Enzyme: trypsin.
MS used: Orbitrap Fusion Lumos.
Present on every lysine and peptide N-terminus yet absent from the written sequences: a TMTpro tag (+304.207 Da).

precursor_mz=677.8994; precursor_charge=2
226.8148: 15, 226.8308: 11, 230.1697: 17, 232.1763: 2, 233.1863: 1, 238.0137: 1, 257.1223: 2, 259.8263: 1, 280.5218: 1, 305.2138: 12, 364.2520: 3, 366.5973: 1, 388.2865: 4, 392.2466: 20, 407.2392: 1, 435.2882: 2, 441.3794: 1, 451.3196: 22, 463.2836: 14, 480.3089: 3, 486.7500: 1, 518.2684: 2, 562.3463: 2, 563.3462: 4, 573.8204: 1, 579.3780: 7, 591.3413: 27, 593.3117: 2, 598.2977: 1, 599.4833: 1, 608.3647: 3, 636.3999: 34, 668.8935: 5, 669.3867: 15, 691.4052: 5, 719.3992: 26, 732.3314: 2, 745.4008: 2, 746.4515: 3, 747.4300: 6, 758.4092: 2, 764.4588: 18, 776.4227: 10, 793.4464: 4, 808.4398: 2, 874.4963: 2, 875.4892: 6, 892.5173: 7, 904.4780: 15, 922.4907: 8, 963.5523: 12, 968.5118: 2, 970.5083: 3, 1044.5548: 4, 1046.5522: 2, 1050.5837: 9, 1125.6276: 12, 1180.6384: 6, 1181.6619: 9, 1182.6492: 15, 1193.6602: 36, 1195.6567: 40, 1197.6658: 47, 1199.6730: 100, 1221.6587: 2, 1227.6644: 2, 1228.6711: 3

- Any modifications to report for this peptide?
  No, nothing to report.

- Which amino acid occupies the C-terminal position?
  Lysine, K.

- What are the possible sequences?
  SAQQGQK [0.99]

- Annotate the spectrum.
  305.21 → whole tag
364.25 → a1+
392.25 → b1+
435.29 → a2+
451.32 → y1+
463.28 → b2+
562.35 → y2-NH3+
563.35 → a3+
579.38 → y2+
591.34 → b3+
636.40 → y3+
668.89 → precursor-H2O++
669.39 → precursor-NH3++
691.41 → a4+
719.40 → b4+
746.45 → y4-H2O+
747.43 → y4-NH3+
758.41 → b5-H2O+
764.46 → y4+
776.42 → b5+
875.49 → y5-NH3+
892.52 → y5+
904.48 → b6+
963.55 → y6+

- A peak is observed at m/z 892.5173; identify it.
  The signal at m/z 892.5173 corresponds to y5+, namely the last 5 residues (QQGQK), charge 1+.